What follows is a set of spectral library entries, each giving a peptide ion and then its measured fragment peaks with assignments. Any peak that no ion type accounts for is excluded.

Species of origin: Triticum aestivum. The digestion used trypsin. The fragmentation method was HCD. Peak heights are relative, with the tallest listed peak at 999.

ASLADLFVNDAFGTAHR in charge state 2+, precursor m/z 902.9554
110.0715 484 immonium H
120.0811 447 immonium F
141.0652 48 b2-H2O
157.1348 75 int(LA-CO)
159.0778 84 b2
173.1293 96 int(SL-CO)
175.1200 412 y1
185.1294 123 int(LA)
201.1242 161 int(SL)
209.1051 50 int(AH)
229.1198 122 int(DL)
254.1504 674 b3-H2O
261.1613 78 int(LF)
272.1613 213 b3
295.1530 58 y2-NH3
300.1556 600 int(LAD)
312.1794 80 y2
325.1881 91 b4-H2O
343.2003 87 b4
383.2170 97 y3
387.1865 193 int(SLAD)
440.2161 159 b5-H2O
458.2271 225 b5
484.2642 73 y4
541.2906 221 y5
553.2966 86 b6-H2O
571.3089 109 b6
688.3547 265 y6
700.3773 58 b7-H2O
718.3814 109 b7
759.3904 655 y7
767.3831 54 y14 2+
856.4092 109 y8-H2O
874.4135 252 y8
971.4401 80 y9-NH3
988.4611 999 y9
1070.5160 144 y10-NH3
1087.5320 904 y10
1216.6023 75 y11-H2O
1217.5737 70 y11-NH3
1234.5984 908 y11
1347.6837 305 y12
1445.6997 78 y13-NH3
1462.7041 332 y13
1533.7473 124 y14
ID confidence: 0.99